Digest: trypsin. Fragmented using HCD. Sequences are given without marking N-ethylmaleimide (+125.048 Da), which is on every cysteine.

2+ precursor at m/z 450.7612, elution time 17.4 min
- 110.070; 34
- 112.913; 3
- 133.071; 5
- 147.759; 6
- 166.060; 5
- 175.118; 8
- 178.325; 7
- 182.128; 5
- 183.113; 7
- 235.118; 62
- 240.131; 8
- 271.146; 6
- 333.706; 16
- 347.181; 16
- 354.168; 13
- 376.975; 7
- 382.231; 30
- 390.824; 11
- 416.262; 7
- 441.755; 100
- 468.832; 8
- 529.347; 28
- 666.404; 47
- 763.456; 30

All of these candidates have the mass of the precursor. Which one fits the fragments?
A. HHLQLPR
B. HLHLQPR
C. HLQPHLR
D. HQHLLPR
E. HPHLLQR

Selected: E, HPHLLQR.

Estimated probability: 99%
Assignments: y1 175.12 | y3 416.26 | y4 529.35 | y5 666.40 | y5++ 333.71 | y6 763.46 | y6++ 382.23 | b2 235.12 | b3-H2O 354.17 | precursor-H2O++ 441.76 | imm. H 110.07